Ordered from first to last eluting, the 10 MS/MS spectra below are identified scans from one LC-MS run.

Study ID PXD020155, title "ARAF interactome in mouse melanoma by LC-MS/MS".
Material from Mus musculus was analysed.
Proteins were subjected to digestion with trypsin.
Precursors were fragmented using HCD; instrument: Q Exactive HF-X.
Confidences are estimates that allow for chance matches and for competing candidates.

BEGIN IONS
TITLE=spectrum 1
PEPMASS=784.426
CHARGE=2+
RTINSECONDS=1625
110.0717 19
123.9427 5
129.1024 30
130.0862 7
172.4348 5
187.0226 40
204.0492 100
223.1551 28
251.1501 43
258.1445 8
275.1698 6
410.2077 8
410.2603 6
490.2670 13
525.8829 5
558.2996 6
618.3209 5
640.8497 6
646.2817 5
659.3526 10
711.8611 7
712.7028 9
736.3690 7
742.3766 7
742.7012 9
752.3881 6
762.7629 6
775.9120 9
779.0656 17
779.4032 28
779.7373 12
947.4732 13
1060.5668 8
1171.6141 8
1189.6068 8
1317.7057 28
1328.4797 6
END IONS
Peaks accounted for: y2 +QK (275.1698); y4 +SQ (490.2670); y5 +Q (618.3209); y8 +SEL (947.4732); y9 +I (1060.5668); y10 +E (1189.6068); y11 +K (1317.7057); y11++ (659.3526); b2 +HL (251.1501); y1-H2O (129.1024); y1-NH3 (130.0862); y2-NH3 (258.1445); y10-H2O (1171.6141); a2 (223.1551); precursor-NH3++ (775.9120); Imm-H (110.0717)
Putative IDs:
  HLKEISELQSQQK, 99%
Backbone bonds with an ion: 7 of 12

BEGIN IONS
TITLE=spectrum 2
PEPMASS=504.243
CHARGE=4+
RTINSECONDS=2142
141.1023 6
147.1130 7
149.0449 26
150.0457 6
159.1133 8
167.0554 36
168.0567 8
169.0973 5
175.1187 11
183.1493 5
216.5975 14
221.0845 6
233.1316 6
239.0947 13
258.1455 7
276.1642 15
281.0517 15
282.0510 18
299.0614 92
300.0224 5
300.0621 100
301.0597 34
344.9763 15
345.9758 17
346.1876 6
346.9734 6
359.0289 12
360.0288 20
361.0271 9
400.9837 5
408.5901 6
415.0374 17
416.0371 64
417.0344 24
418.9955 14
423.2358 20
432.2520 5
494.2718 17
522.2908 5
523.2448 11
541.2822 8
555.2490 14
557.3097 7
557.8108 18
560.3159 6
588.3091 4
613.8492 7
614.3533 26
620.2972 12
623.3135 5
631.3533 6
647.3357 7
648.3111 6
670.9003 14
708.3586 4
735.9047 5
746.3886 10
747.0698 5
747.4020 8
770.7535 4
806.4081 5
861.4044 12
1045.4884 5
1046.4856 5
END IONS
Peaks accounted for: y1 +R (175.1187); y3 +KE (432.2520); y4 +Q (560.3159); y5 +A (631.3533); y6 +D (746.3886); y7 +D (861.4044); y9++ +TM(ox) (555.2490); y11++ +SV (648.3111); b5 (620.2972); b7 +VS (806.4081); y9-CH4SO (1045.4884); y9-CH4SO 13C (1046.4856)
Putative IDs:
  MGRFQVSVTM(ox)DDAQKER, 90%
Backbone bonds with an ion: 10 of 16

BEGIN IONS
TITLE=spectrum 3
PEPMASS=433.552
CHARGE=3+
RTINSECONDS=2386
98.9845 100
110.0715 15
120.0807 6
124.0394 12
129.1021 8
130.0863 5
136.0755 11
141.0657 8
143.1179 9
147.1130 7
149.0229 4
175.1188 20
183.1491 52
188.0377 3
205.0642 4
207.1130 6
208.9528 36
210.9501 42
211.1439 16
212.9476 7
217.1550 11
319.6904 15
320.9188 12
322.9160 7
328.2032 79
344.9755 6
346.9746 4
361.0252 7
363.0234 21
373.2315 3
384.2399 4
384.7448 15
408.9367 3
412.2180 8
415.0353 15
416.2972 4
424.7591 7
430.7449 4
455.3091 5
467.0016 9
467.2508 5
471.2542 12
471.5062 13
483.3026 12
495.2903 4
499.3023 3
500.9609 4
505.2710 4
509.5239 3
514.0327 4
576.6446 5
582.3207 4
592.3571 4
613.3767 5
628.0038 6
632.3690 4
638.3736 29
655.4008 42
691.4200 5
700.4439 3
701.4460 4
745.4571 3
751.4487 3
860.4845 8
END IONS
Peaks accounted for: y1 +K (147.1130); y5 (632.3690); y6 +L (745.4571); y6++ (373.2315); y7 +D (860.4845); y7++ (430.7449); b2 +GM(ox) (205.0642); y1-H2O (129.1021); y1-NH3 (130.0863); b2-CH4SO (141.0657); precursor-CH4SO+++ (412.2180); Imm-Y (136.0755)
Putative IDs:
  GM(ox)AYDLSRIEK, 90%
Backbone bonds with an ion: 5 of 10

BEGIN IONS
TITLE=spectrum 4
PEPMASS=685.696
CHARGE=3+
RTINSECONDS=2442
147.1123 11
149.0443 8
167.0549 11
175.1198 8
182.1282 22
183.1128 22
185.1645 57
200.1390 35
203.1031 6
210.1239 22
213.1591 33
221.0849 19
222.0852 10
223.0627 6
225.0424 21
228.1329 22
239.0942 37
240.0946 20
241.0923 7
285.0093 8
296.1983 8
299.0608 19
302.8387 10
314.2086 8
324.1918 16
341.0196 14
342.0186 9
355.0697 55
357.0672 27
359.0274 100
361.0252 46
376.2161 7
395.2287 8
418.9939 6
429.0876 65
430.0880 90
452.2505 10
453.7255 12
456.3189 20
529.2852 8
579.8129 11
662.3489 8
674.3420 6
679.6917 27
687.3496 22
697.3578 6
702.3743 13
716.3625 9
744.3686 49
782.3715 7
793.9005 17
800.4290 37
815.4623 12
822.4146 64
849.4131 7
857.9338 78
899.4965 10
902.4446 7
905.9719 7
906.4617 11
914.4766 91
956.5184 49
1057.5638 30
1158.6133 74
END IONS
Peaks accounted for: y1 +R (175.1198); y12++ (744.3686); y13++ +V (793.9005); y14++ +G (822.4146); y15++ +A (857.9338); y16++ +I (914.4766); b2 +QV (228.1329); y15-NH3++ (849.4131); y16-NH3++ (905.9719); b2-H2O (210.1239); b3-NH3 (324.1918); b4-NH3 (395.2287); b5-NH3 (452.2505); a2 (200.1390); precursor-H2O+++ (679.6917)
Putative IDs:
  QVIAGVGTLEQEHAQYRR, 90%
Backbone bonds with an ion: 6 of 17

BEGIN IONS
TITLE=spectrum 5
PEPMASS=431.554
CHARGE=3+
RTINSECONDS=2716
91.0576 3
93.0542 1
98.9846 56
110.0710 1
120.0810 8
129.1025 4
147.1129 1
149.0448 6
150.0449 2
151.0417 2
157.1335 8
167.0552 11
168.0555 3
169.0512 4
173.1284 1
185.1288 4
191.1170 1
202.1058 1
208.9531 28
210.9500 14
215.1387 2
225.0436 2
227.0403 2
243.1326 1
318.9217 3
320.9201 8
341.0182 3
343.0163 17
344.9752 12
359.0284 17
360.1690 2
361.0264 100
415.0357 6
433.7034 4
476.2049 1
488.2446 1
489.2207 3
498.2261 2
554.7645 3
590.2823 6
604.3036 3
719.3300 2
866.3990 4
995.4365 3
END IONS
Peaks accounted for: y4 (476.2049); y5 +K (604.3036); y6 +D (719.3300); y6++ (360.1690); y7 +F (866.3990); y7++ (433.7034); y8 +E (995.4365); y8++ (498.2261); y9++ +L (554.7645); y10++ +A (590.2823); b2 +IA (185.1288); y8-H2O++ (489.2207); a2 (157.1335); Imm-F (120.0810)
Putative IDs:
  IALEFDKDRAD, 90%
Backbone bonds with an ion: 7 of 10

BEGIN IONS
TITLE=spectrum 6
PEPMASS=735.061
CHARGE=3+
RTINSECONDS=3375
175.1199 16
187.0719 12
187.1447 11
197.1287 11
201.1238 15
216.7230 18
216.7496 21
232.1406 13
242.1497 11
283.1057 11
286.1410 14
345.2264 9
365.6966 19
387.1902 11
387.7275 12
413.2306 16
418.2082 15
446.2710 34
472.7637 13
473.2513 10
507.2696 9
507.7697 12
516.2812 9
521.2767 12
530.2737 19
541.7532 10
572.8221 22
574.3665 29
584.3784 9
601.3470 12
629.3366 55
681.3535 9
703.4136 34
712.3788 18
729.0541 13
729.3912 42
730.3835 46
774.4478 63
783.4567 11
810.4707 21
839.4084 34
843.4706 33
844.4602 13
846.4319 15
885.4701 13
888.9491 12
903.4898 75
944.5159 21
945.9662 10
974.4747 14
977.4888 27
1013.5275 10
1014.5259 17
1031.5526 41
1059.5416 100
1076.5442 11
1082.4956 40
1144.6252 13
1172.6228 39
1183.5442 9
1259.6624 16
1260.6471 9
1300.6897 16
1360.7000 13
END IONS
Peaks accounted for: y1 +R (175.1199); y2 +G (232.1406); y3 +I (345.2264); y4 +T (446.2710); y5 +K (574.3665); y6 +E (703.4136); y7 +A (774.4478); y7++ (387.7275); y8 +E (903.4898); y9 +Q (1031.5526); y9++ (516.2812); y10 +L (1144.6252); y10++ (572.8221); y11 +D (1259.6624); y12 +T (1360.7000); b4 (473.2513); b5 +G (530.2737); b6 +V (629.3366); b7 +T (730.3835); b7++ (365.6966); b8 +L (843.4706); b9 +T (944.5159); b9++ (472.7637); b10 +D (1059.5416); b11 +L (1172.6228); b12 +Q (1300.6897); y8-H2O (885.4701); y9-H2O (1013.5275); y9-NH3 (1014.5259); y9-H2O++ (507.2696); y9-NH3++ (507.7697); b7-H2O (712.3788); b8-H2O++ (413.2306); b10-H2O++ (521.2767); a6 (601.3470); precursor-H2O+++ (729.0541); precursor-NH3+++ (729.3912); internal VT (201.1238); internal LQ (242.1497)
Putative IDs:
  RSTQGVTLTDLQEAEKTIGR, 99%
Backbone bonds with an ion: 16 of 19

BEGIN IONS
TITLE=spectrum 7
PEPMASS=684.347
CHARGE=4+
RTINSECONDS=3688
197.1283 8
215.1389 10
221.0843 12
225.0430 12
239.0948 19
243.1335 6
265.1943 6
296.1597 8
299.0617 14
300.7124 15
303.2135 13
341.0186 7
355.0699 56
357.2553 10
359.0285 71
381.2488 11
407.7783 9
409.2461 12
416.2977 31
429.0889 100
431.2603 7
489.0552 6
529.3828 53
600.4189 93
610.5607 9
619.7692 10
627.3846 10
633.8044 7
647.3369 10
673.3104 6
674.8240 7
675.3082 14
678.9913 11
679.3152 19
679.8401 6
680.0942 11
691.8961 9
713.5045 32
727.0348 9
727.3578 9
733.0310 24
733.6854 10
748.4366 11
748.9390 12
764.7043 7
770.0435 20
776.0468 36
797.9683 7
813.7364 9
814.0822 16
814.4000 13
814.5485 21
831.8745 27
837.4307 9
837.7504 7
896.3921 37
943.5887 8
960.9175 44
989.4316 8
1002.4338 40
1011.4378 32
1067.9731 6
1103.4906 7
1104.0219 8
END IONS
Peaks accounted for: y2 +KR (303.2135); y3 +L (416.2977); y4 +L (529.3828); y4++ (265.1943); y5 +A (600.4189); y5++ (300.7124); y6 +L (713.5045); y6++ (357.2553); y7 +T (814.5485); y7++ (407.7783); y8 +E (943.5887); y17+++ (647.3369); y19+++ +EQ (733.0310); y20+++ +E (776.0468); y21+++ +L (813.7364); y21++++ (610.5607); b3 +(pyro)-QLA (296.1597); b4 +L (409.2461); b15++ (831.8745); b16++ +E (896.3921); b17++ +E (960.9175); b18++ +T (1011.4378); b19++ +L (1067.9731); b20++ +A (1103.4906); b18-H2O++ (1002.4338); a2 (197.1283); a4 (381.2488); precursor-H2O++++ (679.8401); precursor-NH3++++ (680.0942); internal TL (215.1389); internal LE (243.1335)
Putative IDs:
  (pyro)-QLALEEQHEREGSGDEETLALLKR, 99%
Backbone bonds with an ion: 12 of 23

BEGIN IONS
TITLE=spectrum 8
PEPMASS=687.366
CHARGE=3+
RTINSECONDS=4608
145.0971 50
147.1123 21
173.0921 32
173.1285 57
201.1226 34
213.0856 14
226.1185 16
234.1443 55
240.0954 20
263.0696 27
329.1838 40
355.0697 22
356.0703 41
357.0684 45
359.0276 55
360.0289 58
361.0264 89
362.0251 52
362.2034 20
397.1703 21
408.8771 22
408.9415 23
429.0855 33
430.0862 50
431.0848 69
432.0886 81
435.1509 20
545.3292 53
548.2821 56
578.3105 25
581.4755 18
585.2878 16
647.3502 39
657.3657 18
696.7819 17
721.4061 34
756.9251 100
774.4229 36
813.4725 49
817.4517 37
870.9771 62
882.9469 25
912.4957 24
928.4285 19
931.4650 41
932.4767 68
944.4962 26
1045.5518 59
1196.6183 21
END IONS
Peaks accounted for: y1 +K (147.1123); y2 +S (234.1443); y5 +PTL (545.3292); y12++ (721.4061); y13++ +A (756.9251); y14++ +L (813.4725); y15++ +D (870.9771); y16++ +M(ox) (944.4962); b2 +TA (173.0921); b4 +M(ox)D (435.1509); y16-CH4SO++ (912.4957); a2 (145.0971)
Putative IDs:
  TAM(ox)DLAAEQLRLWPTLSK, 90%
Backbone bonds with an ion: 8 of 17

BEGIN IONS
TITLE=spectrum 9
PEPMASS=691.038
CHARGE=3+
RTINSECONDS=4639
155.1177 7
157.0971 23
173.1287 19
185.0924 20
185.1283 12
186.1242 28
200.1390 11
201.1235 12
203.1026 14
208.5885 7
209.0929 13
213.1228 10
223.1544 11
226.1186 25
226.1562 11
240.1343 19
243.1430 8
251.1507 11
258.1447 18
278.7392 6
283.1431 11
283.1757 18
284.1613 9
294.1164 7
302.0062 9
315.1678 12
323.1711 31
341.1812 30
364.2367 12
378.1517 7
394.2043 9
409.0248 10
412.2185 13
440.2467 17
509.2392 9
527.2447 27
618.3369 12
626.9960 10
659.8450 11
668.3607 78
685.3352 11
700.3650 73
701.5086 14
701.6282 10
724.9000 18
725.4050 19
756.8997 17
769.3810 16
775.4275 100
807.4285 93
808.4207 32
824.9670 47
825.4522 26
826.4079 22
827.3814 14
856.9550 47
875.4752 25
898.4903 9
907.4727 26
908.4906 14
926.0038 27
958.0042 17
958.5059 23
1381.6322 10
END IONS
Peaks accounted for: y11++ (700.3650); y12++ +L (756.8997); y13++ +T (807.4285); y14++ +V (856.9550); y15++ +T (907.4727); y16++ +T (958.0042); b2 +GV (157.0971); b3 +T (258.1447); y11-CH4SO++ (668.3607); y12-CH4SO++ (724.9000); y13-CH4SO++ (775.4275); y15-H2O++ (898.4903); y16-CH4SO++ (926.0038); b3-H2O (240.1343); b4-H2O (341.1812); b5-H2O (440.2467); y12-CH4SO++ 13C (725.4050); y16++ 13C (958.5059)
Putative IDs:
  GVTTVTLPM(ox)IFNSSYLRR, 90%
Backbone bonds with an ion: 6 of 17

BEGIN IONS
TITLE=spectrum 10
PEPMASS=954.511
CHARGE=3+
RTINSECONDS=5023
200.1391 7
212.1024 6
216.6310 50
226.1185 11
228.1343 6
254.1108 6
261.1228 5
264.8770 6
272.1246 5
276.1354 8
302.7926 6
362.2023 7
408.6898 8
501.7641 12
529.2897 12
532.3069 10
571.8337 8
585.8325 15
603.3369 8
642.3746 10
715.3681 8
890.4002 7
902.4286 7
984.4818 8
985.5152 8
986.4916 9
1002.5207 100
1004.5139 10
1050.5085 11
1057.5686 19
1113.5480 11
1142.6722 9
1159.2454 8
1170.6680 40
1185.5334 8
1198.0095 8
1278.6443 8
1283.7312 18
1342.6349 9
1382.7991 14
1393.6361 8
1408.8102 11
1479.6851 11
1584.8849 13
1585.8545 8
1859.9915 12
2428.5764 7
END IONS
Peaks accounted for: y3 +SQK (362.2023); y5 +GL (532.3069); y6 +A (603.3369); y10 (1002.5207); y10++ (501.7641); y14 (1479.6851); b9 (1057.5686); b9++ (529.2897); b10 +I (1170.6680); b10++ (585.8325); b11 +I (1283.7312); b11++ (642.3746); b12 +V (1382.7991); b14 +SD (1584.8849); b16 +FQ (1859.9915); y11-NH3 (1113.5480); internal NI-CO (200.1391); internal QP (226.1185); internal NI (228.1343); internal PSS-H2O (254.1108); internal PSS (272.1246); internal FQ (276.1354)
Putative IDs:
  FVENIRQLGIIVSDFQPSSQAGLSQK, 90%
Backbone bonds with an ion: 9 of 25